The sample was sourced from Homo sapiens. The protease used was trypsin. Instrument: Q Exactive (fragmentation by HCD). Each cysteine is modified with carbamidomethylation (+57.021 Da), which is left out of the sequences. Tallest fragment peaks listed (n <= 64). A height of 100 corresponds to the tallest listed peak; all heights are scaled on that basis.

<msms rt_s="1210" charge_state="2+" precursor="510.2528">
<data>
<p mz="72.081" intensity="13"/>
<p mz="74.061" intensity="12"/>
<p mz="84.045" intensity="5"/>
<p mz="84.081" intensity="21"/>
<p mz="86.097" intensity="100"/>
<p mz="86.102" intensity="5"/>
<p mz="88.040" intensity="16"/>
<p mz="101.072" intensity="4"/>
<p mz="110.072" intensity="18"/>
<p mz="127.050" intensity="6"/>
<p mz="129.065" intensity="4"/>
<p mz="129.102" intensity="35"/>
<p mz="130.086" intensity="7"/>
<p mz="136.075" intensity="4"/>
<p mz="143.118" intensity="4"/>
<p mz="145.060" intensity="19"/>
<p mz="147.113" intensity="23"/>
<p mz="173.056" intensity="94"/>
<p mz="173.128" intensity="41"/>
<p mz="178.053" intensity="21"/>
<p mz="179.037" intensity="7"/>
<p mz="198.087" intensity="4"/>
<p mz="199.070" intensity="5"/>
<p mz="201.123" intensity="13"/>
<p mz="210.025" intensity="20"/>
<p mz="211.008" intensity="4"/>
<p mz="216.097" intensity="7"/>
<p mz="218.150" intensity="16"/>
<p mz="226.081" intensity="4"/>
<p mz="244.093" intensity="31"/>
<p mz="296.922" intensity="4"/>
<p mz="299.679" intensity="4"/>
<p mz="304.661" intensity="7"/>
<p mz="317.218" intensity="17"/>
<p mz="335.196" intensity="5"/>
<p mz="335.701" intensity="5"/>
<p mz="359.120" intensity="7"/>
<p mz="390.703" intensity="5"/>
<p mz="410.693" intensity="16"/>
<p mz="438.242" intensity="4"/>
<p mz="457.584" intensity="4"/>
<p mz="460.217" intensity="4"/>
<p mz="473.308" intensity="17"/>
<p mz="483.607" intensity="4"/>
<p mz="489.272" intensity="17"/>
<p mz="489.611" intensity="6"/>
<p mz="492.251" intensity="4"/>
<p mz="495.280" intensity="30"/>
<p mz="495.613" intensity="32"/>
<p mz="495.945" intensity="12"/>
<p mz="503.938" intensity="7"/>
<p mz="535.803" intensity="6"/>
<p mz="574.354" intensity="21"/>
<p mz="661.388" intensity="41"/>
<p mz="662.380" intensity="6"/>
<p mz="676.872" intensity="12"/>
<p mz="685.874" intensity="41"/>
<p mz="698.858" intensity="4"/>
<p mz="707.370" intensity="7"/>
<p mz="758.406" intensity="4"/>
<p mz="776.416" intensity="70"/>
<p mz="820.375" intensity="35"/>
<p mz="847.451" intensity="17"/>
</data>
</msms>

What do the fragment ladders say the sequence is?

The uncharged mass of the precursor at m/z 510.2528 (2+) is 1018.491 Da.

The y ions, taken from the C-terminus, build up from water plus a proton (19.018):
y1 147.113: +128.095 = K
y2 218.150: +71.037 = A
y3 317.218: +99.068 = V
y ion 473.308: +156.090 = a gap that fits R, or G + V (order open)
y ion 574.354: +101.046 = T
y ion 661.388: +87.034 = S
y ion 776.416: +115.028 = D
y ion 847.451: +71.035 = A
Step from the last y ion to MH+: 172.05 = a gap that fits D + G (order open)

b series from the N-terminal end, starting value H+ (1.007):
b2 173.056: +172.049 = a gap that fits D + G (order open)
b3 244.093: +71.037 = A
b4 359.120: +115.027 = D

Reading, N- to C-terminus: <172.049>ADST<156.090>VAK (unresolved stretches are given as masses).

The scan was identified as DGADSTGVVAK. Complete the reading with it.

- DG: calculated 172.048, observed 172.049
- GV: calculated 156.090, observed 156.090
Calculated mass 1018.493 Da; observed 1018.491 Da.

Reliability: 99%
Fragment ions:
immonium V	72.081
immonium T	74.061
immonium K-17	84.081
a1	88.040
int GA-28	101.072
int GA	129.065
y1-18	129.102
y1-17	130.086
a2	145.060
y1	147.113
b2	173.056
y2-17	201.123
a3	216.097
y2	218.150
b3-18	226.081
b3	244.093
y3	317.218
b4	359.120
y5	473.308
y6	574.354
y7	661.388
y8-18	758.406
y8	776.416
y9	847.451